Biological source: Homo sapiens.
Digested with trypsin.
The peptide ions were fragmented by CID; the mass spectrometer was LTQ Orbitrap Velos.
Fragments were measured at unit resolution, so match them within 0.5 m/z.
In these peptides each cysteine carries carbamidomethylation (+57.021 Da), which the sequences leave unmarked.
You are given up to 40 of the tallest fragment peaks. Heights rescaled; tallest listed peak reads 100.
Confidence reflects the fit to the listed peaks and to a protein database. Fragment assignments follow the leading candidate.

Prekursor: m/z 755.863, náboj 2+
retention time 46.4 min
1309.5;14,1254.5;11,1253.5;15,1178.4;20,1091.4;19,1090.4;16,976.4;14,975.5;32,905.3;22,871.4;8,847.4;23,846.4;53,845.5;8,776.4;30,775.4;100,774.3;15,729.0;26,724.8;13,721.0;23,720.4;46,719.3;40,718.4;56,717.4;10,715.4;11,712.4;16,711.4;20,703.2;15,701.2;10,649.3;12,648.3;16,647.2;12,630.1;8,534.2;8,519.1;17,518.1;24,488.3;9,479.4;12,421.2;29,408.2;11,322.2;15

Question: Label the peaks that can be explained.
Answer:
322.2	y2+
421.2	y3+
534.2	y4+
718.4	y6+
775.4	y7+
846.4	y8+
975.5	y9+
488.3	y9++
1253.5	y11+
479.4	y9-H2O++
518.1	b4-H2O+
647.2	b5-H2O+
648.3	b5-NH3+
1309.5	b12-NH3+
1090.4	b10+ or y10+
776.4	y7+ isotope
847.4	y8+ isotope
976.4	y9+ isotope
1254.5	y11+ isotope

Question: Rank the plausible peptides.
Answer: QEYDEAGPSIVHR(+10.01)
Confidence in the match: 99%